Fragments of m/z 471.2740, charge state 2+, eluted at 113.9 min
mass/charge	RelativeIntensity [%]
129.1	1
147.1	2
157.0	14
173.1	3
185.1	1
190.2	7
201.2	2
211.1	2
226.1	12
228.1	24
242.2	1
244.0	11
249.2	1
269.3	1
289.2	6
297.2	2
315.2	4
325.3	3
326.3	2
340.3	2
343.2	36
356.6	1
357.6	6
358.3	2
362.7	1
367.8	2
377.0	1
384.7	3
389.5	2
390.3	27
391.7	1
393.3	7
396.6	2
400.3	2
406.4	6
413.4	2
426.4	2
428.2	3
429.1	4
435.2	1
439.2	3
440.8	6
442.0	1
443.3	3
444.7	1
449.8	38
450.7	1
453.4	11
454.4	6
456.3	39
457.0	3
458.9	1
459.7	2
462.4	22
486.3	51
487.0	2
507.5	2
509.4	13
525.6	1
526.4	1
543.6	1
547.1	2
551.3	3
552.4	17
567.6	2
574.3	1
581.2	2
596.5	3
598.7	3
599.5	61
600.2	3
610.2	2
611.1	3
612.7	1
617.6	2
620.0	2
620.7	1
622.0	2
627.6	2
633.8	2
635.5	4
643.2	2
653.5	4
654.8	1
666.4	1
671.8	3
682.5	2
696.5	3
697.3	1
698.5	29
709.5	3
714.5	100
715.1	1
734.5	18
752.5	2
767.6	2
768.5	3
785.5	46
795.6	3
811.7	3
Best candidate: (+43.01)-IAAEAKAPK [55%] or another sequence or form [45%]
Observed mass: 940.533 Da
Annotated peaks: 714.5 y7; 785.5 y8; 698.5 b7; 228.1 b2; 462.4 p-H2O++; 157.0 b1; 226.1 y2-H2O; 244.0 y2; 315.2 y3; 428.2 b4; 696.5 y7-H2O; 443.3 y4; 795.6 b8; 697.3 y7-H2O isotope

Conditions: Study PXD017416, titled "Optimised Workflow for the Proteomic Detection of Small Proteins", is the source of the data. Source species: Bacillus subtilis subsp. subtilis str. 168. The peptides come from proteins digested with trypsin. Frag. method: CID. MS2 resolution: low (0.5 m/z tolerance).